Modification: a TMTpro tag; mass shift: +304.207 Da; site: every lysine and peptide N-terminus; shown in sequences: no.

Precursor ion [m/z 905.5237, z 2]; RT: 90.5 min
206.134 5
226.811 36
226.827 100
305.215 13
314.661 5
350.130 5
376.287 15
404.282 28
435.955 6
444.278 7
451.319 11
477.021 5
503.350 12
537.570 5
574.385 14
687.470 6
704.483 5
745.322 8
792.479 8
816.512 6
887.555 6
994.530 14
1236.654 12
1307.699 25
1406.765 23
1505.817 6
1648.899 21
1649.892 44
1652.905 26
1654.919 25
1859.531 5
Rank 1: VVALEAYLSSLNAR - 0.90
Modifications: only the fixed ones; Monoisotopic mass: 1809.0321 Da; Explained intensity: 34%; Protein match: Uncharacterized protein (Bd1797, Q6MM47); Protein positions: 292-305; Organism: Bdellovibrio bacteriovorus
Peak assignments:
994.530: y9+
1236.654: y11+
1307.699: y12+
1406.765: y13+
404.282: b1+
503.350: b2+
574.385: b3+
687.470: b4+
816.512: b5+
887.555: b6+
376.287: a1+
305.215: intact tag

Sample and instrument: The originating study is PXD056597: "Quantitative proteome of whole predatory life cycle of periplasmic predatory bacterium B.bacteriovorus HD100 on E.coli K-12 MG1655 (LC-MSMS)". Organism: Bdellovibrio bacteriovorus HD100. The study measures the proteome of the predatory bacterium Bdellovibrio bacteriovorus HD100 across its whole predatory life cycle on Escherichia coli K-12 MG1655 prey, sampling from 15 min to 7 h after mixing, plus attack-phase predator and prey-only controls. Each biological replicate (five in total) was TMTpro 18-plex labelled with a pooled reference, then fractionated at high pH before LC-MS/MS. The sample: strain: HD100 and K-12 MG1655; material: cell pellet; genotype: wild type; medium: Ca/HEPES buffer. Proteins were cut into peptides with trypsin. The measurements were made on Orbitrap Fusion Lumos.